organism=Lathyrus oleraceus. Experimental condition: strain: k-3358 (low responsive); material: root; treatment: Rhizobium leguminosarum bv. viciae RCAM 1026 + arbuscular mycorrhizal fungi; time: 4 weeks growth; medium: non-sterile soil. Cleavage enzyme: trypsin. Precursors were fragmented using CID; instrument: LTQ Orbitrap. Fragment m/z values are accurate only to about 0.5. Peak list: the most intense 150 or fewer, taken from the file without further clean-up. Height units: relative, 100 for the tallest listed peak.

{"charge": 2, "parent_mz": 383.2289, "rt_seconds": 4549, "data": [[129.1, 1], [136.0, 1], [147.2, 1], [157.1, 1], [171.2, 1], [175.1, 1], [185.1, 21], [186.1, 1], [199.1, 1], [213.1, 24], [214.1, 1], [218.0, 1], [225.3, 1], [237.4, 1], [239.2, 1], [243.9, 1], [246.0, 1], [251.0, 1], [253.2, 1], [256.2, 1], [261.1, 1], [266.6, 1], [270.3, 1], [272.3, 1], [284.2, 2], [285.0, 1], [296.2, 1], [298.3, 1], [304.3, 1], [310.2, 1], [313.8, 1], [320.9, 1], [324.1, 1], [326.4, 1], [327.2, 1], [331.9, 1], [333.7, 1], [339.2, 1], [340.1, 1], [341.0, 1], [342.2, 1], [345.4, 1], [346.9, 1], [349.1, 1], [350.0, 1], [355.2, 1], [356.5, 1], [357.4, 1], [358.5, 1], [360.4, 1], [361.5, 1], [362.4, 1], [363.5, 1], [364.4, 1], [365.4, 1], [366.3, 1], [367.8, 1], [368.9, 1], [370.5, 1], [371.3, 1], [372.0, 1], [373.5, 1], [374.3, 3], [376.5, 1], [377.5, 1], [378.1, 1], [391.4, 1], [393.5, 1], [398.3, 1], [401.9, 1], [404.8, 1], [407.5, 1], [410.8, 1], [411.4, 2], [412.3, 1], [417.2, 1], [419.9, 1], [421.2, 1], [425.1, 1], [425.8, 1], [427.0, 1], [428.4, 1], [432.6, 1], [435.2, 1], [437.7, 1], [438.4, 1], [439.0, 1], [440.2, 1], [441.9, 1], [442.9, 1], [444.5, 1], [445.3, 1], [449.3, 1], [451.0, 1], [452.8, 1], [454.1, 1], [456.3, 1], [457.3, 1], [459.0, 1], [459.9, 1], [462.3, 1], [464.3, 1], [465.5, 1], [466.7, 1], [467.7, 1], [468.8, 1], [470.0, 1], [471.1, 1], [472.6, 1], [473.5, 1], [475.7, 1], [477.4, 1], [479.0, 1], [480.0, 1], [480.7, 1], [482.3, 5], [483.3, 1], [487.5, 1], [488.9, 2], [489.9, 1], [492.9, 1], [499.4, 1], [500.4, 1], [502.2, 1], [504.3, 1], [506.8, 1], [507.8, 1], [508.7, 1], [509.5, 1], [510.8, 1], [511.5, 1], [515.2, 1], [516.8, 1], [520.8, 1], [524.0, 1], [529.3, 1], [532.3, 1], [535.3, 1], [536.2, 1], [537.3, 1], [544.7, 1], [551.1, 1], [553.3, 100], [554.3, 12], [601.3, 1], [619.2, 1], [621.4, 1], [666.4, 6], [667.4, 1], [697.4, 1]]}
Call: VLAATYK [99%]
Modified residues: none
Molecular formula: C36H60N8O10
Monoisotopic mass: 764.4432 Da
Identified fragments: 185.1 (a_2+); 213.1 (b_2+); 374.3 (p-H2O++); 482.3 (y_4+); 483.3 (y_4+ M+1); 553.3 (y_5+); 554.3 (y_5+ M+1); 666.4 (y_6+); 667.4 (y_6+ M+1)